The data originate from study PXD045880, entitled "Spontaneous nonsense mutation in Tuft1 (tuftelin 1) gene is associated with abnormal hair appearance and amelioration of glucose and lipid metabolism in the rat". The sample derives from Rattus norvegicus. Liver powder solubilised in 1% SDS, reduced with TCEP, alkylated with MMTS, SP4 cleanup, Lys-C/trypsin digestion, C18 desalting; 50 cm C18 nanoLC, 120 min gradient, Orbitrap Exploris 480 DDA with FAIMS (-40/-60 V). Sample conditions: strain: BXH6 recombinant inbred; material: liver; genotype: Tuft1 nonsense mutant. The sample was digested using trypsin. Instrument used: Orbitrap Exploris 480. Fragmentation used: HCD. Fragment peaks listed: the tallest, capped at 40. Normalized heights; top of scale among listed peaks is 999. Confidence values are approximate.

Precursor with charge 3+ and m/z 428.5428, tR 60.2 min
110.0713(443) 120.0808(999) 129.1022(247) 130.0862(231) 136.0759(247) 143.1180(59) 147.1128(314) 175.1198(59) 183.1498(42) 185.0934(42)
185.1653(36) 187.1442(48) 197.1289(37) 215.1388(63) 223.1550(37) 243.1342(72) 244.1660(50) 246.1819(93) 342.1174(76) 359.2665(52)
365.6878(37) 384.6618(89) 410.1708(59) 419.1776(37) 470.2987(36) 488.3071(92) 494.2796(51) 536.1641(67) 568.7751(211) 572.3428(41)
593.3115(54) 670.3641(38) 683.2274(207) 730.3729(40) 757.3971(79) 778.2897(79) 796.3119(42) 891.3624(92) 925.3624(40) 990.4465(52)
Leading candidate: FC(+45.99)RDDIELVK
Conf.: confident, 99%
Next best: -
PTMs: methylthio (MMTS) blocking on C2; Elemental formula: C55H90N14O17S2; Theoretical neutral mass: 1282.6050 Da; Intensity explained: 60%; Cleavages seen: 7 of 9; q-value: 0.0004; Protein match: Integrin beta-3 (Itgb3, Q8R2H2); Position in protein: 659-668; Protein's organism: Rattus norvegicus; Observed mass: 1282.607 Da; Stretches of unproven order: R3-D5
What each peak is: 120.08 -> immonium F, 129.10 -> y1-H2O, 130.09 -> y1-NH3, 147.11 -> y1, 215.14 -> int. IE-CO, 243.13 -> int. IE, 246.18 -> y2, 342.12 -> b5 2+, 359.27 -> y3, 470.30 -> y4-H2O, 488.31 -> y4, 494.28 -> y8 2+, 568.78 -> y9 2+, 683.23 -> b5, 796.31 -> b6, 925.36 -> b7